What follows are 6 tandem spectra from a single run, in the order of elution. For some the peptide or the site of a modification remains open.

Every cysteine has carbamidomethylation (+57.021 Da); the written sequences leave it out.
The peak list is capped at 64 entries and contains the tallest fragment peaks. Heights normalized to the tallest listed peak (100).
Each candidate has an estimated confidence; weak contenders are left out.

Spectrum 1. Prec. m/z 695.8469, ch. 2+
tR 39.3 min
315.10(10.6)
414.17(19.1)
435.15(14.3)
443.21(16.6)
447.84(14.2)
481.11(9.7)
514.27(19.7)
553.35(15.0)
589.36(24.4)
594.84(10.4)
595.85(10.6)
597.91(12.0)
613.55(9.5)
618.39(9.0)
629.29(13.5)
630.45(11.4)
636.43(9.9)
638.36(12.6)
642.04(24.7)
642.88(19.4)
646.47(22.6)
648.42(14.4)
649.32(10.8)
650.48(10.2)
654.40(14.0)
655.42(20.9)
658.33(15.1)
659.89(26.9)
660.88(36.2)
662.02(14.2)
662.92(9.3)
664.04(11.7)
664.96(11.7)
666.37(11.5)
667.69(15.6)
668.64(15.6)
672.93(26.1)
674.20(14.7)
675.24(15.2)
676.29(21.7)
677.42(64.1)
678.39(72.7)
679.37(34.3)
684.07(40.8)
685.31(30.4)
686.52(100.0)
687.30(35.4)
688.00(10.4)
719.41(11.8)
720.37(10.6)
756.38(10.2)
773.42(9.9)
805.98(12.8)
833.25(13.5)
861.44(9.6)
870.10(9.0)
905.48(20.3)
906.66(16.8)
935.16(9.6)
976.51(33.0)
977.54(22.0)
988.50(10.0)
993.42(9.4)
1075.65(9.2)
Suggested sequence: NEAVASSIDLENK as its M+1 isotope - about even, 40%
Assigned peaks:
315.10 → b3
414.17 → b4
618.39 → y5
638.36 → y12++
686.52 → parent-H2O++
905.48 → y8
976.51 → y9
977.54 → y9 M+1
1075.65 → y10

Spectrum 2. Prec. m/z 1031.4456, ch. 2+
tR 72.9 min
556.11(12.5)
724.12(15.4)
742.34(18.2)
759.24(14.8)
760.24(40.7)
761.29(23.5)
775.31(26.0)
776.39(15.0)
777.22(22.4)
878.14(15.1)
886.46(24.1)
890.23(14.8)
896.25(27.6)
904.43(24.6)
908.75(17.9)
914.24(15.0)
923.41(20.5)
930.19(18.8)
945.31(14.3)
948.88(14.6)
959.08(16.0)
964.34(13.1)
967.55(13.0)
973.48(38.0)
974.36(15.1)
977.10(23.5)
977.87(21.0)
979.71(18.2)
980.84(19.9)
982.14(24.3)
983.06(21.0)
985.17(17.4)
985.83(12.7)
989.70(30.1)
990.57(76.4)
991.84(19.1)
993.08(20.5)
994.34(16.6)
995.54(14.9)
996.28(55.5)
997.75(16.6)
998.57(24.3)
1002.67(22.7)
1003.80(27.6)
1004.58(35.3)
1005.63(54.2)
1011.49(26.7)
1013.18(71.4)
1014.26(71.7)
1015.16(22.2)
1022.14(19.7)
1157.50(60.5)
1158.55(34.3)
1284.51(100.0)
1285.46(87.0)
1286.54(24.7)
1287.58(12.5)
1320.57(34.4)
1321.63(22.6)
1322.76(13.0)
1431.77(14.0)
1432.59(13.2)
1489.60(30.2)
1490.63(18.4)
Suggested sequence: SGQNWGFPTYNWEEMSK as its M+1 isotope - about even, 50%
Assigned peaks:
556.11 → b5-NH3
759.24 → b7-H2O
760.24 → b7-NH3
761.29 → b7-NH3 M+1
777.22 → b7
923.41 → y7
959.08 → y15++
1022.14 → parent-H2O++
1284.51 → y10
1285.46 → y10 M+1
1431.77 → y11
1432.59 → y11 M+1

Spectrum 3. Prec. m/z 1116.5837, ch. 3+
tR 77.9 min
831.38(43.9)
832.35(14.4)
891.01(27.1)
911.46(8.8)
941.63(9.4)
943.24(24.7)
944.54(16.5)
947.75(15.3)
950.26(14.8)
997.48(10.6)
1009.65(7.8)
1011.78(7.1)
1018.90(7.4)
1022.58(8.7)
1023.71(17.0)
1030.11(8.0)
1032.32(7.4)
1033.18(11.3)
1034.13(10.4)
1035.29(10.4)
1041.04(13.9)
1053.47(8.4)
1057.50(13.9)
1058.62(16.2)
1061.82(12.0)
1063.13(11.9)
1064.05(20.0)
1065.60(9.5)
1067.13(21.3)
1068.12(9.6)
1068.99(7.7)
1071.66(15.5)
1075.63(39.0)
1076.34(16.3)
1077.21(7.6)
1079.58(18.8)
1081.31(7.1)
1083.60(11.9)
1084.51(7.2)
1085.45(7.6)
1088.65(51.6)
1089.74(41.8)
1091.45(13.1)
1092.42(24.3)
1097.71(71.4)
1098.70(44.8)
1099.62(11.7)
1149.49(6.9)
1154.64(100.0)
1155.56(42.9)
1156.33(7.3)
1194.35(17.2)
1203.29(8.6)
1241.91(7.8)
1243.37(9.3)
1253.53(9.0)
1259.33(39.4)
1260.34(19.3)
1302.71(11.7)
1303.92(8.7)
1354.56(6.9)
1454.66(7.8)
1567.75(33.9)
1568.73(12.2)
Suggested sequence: SLNPTQQEKEEGIIPLTDSLPIIPQSYVTH - highly likely, 90%
Assigned peaks:
831.38 → y7
832.35 → y7 M+1
891.01 → y16++
944.54 → y8
947.75 → y17++
997.48 → b18++
1041.04 → b19++
1057.50 → y9
1097.71 → b20++
1154.64 → y10
1259.33 → b23++
1454.66 → b13
1567.75 → b14
1568.73 → b14 M+1

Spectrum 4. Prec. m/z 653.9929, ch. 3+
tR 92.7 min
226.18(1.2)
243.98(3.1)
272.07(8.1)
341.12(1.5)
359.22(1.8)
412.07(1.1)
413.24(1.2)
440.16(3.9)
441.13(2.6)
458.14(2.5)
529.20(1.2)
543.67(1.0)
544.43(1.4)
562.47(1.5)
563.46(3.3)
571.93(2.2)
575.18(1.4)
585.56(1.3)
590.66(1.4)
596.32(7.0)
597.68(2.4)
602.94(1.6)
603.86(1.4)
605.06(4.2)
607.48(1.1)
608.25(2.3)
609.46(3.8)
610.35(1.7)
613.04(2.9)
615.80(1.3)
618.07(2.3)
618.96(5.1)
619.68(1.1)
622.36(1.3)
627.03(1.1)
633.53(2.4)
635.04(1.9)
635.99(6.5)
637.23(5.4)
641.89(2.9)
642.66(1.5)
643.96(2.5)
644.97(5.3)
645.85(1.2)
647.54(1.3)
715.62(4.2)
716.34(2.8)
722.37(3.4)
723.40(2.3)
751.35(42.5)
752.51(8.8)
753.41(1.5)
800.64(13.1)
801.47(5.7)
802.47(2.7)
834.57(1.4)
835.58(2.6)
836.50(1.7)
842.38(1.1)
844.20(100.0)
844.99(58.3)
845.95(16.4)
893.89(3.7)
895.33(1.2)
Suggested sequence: DGVSVADVEHNLFEWLK as its M+2 isotope - highly likely, 95%
Assigned peaks:
272.07 → b3
440.16 → b5-H2O
458.14 → b5
608.25 → y9++
618.96 → b12++
715.62 → y11++
722.37 → y5
751.35 → y12++
800.64 → y13++
844.20 → y14++

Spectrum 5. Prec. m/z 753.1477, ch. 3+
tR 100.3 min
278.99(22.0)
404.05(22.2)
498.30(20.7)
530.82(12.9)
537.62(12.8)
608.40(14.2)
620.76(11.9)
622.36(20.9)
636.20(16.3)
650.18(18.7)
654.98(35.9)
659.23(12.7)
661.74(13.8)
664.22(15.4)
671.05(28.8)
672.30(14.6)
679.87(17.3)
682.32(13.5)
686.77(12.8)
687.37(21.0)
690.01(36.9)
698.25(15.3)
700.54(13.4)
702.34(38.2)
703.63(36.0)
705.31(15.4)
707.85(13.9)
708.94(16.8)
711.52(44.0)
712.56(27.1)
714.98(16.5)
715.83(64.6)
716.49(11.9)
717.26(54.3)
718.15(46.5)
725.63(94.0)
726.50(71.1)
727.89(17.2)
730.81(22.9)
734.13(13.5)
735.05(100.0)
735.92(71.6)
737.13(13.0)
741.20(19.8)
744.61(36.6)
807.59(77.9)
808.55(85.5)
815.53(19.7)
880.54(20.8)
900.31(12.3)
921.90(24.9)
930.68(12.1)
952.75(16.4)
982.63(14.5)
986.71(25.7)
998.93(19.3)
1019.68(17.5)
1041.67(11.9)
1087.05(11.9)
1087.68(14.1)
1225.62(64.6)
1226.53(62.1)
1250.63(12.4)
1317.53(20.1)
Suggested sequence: not identified

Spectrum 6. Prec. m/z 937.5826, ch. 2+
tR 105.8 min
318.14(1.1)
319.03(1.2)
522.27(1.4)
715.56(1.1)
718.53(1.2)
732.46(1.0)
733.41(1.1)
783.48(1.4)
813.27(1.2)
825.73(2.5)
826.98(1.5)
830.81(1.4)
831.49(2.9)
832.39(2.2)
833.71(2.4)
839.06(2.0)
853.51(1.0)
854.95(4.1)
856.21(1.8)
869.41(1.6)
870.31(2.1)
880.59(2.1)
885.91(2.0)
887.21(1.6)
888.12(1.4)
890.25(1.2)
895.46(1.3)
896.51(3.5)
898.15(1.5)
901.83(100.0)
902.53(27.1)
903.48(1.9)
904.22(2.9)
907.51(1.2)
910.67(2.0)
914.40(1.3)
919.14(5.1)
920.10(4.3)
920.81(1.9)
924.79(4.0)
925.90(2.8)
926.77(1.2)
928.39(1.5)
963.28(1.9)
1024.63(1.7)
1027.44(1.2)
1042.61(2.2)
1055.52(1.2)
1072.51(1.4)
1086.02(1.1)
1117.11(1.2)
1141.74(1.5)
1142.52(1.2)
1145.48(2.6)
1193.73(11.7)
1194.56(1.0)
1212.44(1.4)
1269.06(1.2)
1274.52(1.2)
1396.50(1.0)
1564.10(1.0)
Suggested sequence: SLAVIGLFGLAVPILVYK as its M+1 isotope - highly likely, 90%
Assigned peaks:
831.49 → y7
902.53 → y8
903.48 → y8 M+1
1042.61 → b11

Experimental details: Enzyme used for proteolysis: trypsin. The technique used to fragment the peptides was CID. Low-resolution MS/MS; allow 0.5 m/z on fragment masses.